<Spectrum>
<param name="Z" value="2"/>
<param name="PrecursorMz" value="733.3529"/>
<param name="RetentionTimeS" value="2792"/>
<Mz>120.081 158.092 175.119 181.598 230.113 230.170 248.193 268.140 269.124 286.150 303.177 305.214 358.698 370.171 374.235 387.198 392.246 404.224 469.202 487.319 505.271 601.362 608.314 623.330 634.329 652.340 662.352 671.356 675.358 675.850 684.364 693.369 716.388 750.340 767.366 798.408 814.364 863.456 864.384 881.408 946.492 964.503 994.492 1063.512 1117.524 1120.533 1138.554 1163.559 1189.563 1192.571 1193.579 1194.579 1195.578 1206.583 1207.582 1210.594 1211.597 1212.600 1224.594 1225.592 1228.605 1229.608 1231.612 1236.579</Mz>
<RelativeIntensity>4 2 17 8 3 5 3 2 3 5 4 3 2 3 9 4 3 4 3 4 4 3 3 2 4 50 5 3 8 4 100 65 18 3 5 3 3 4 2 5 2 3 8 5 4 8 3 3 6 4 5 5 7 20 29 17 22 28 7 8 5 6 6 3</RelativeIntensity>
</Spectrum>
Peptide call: (tmtpro)-S(ph)LNDFTTQR
Posterior probability: 0.99
Other possibilities: n/a
Molecular formula: C53[13C]7H98N15[15N]2O23P; Calculated mass: 1464.6935 Da; Precursor mass error: -1.5 ppm; Explained intensity: 44%; Backbone bonds with an ion: 8 of 8; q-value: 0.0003; From protein: Myosin-6 (Myh6, Q02566); Taxon: Mus musculus
Assignments: 684.364 is parent-H3PO4^2 | 652.340 is y5 | 716.388 is b4-H3PO4 | 175.119 is y1 | 994.492 is y8 | 286.150 is y2-NH3 | 767.366 is y6 | 881.408 is y7 | 303.177 is y2 | 634.329 is y5-H2O | 487.319 is b2-H3PO4 | 404.224 is y3 | 505.271 is y4 | 120.081 is Imm-F | 387.198 is y3-NH3 | 863.456 is b5-H3PO4 | 601.362 is b3-H3PO4 | 305.214 is whole tag | 814.364 is b4 | 750.340 is y6-NH3 | 230.113 is int TQ | 964.503 is b6-H3PO4 | 864.384 is y7-NH3 | 158.092 is y1-NH3

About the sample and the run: The analysed material came from Mus musculus. Digestion protease: trypsin. MS2 fragmentation method: HCD.